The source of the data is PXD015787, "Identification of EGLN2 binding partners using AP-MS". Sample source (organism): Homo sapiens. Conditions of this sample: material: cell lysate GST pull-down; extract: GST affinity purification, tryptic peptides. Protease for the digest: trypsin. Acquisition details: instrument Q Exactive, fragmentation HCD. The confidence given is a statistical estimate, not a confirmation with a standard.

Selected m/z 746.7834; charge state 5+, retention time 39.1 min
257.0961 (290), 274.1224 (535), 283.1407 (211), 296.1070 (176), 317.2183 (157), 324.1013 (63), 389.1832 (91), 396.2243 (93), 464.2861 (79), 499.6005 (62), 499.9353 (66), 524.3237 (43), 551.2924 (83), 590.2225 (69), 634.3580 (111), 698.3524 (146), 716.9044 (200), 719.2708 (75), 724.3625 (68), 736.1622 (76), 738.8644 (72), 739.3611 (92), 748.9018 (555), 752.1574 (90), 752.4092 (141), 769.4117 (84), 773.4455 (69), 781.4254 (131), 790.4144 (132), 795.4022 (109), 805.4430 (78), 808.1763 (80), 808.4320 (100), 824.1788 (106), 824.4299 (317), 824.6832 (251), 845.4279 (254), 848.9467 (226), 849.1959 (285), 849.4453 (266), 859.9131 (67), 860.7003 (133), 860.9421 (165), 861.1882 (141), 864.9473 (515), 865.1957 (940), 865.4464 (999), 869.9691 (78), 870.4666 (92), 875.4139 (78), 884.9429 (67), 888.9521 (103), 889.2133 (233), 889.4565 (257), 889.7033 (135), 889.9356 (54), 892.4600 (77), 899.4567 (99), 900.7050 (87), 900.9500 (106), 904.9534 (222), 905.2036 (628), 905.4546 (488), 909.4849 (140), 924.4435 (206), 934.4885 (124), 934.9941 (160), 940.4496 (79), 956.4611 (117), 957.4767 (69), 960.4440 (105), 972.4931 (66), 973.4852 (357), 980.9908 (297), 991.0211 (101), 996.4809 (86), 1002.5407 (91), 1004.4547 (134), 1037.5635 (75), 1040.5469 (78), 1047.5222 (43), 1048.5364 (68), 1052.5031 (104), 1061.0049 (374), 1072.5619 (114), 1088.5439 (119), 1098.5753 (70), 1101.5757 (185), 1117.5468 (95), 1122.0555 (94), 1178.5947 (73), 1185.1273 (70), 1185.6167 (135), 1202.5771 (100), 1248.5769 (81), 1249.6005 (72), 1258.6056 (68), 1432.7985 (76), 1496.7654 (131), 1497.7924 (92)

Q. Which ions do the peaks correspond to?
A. 274.1224 -> b2 | 283.1407 -> int PGQ | 317.2183 -> y3 | 389.1832 -> int PQY | 396.2243 -> int LPGQ | 464.2861 -> y4 | 499.6005 -> y13+++ | 499.9353 -> y13+++ M+1 | 524.3237 -> int PGQLK | 551.2924 -> y9++ | 634.3580 -> y6-CH4SO | 698.3524 -> y6 | 716.9044 -> y13-CH4SO++ | 748.9018 -> y13++ | 773.4455 -> y14-CH4SO++ | 781.4254 -> y7-CH4SO | 790.4144 -> y20+++ | 805.4430 -> y14++ | 845.4279 -> y7 | 869.9691 -> y15++ | 870.4666 -> y15++ M+1 | 875.4139 -> b14++ | 909.4849 -> y8-CH4SO | 934.4885 -> y16++ | 934.9941 -> y16++ M+1 | 956.4611 -> y8-NH3 | 973.4852 -> y8 | 991.0211 -> y17++ | 996.4809 -> b16++ | 1040.5469 -> y26+++ | 1052.5031 -> b17-NH3++ | 1061.0049 -> b17++ | 1072.5619 -> y18++ | 1098.5753 -> y28+++ | 1101.5757 -> y9 | 1117.5468 -> b18++ | 1185.1273 -> y20++ | 1249.6005 -> b21-H2O++ | 1258.6056 -> b21++ | 1432.7985 -> y13-CH4SO

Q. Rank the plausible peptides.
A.
#1 LC[Carbamidomethyl]YSSDHEKLKPQYLEELPGQLKQFSM[Oxidation]FLGK	very likely